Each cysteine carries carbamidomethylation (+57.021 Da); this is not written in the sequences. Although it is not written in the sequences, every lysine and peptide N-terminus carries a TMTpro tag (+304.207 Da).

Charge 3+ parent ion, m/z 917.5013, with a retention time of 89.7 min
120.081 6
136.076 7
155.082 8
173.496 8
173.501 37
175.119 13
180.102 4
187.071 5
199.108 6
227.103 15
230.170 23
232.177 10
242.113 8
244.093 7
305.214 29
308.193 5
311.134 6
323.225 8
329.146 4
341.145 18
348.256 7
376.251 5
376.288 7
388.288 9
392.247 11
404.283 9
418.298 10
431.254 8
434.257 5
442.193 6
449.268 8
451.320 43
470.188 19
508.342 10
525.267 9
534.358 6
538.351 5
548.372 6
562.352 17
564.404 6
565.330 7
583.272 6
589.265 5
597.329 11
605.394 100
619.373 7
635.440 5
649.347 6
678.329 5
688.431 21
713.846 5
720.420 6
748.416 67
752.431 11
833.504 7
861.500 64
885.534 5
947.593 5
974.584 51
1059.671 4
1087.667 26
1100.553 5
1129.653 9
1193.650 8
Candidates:
1. ADGTVIILTHGNVNEFCPGK, probable
Formula: C109[13C]14H198N28[15N]4O36S
Error: +3.7 ppm
Explained intensity: 51%
Cleavages seen: 9 of 19
Protein match: 5-cytosine rRNA methyltransferase NSUN4 (Nsun4, D4A099)
Residues whose order the peaks leave open: D2-T4, T9-C17
Ions assigned:
mz,ion
120.08,immonium F
155.08,int(PG)
244.09,int(NE)
305.21,whole tag
348.26,a1
376.25,b1
451.32,y1
508.34,y2
605.39,y3
649.35,b4
720.42,a5
748.42,b5
833.50,a6
861.50,b6
974.58,b7
1059.67,a8
1087.67,b8
Looks chimeric with: SGLGELILPENEPGSSIM(ox)PGK, 3+, precursor 917.17. Ions: b2 449.27, b3 562.35, b4 619.37, y4 752.43, y9 1193.65

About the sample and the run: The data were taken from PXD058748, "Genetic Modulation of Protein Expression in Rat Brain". The analysed material came from Rattus norvegicus. Recorded for this sample: material: whole brain. Protease used: trypsin. Data were collected with HCD fragmentation on Orbitrap Fusion.